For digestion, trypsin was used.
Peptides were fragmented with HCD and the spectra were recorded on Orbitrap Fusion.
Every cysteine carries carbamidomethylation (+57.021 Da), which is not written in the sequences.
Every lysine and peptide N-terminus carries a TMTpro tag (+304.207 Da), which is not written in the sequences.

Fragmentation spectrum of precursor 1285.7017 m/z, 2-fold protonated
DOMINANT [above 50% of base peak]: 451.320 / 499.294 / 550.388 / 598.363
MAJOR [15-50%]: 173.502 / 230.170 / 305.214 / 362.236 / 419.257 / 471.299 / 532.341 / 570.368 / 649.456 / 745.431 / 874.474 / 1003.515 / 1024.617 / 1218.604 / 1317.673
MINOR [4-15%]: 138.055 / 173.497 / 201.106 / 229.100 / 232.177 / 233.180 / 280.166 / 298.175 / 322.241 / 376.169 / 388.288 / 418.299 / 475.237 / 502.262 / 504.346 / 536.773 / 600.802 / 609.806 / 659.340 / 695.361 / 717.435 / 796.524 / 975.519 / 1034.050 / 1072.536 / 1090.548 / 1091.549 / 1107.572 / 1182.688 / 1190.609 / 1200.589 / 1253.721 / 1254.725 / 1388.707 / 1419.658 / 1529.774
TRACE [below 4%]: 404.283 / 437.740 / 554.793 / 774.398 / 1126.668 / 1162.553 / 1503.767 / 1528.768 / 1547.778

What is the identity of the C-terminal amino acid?
Lysine [K].

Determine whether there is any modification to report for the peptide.
Negative.

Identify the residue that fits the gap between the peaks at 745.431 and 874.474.
They sit 129.043 apart, and that matches glutamate (E) (residue mass 129.043).

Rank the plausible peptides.
GHVFEESQVAGTPMFVVK, near certain, 99%

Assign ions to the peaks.
int. PM-CO (201.106); int. PM (229.100); cleaved tag (305.214); b1 (362.236); int. PMF (376.169); y1 (451.320); a2 (471.299); int. PMFV (475.237); b2 (499.294); y2 (550.388); a3 (570.368); b3 (598.363); y3 (649.456); b9^2 (659.340); a4 (717.435); b4 (745.431); y4 (796.524); b5 (874.474); a6 (975.519); b6 (1003.515); y6 (1024.617); b7-H2O (1072.536); b7 (1090.548); b7 iso1 (1091.549); y8 (1182.688); a8 (1190.609); b8-H2O (1200.589); b8 (1218.604); y9 (1253.721); y9 iso1 (1254.725); b9 (1317.673); b10 (1388.707); b12-H2O (1528.768)

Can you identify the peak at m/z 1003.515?
m/z 1003.515 represents b6, namely the first 6 residues (GHVFEE), charge 1+.

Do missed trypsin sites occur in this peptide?
None were missed.

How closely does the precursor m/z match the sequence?
Theoretical m/z = 1285.7003, thus error = +1.1 ppm.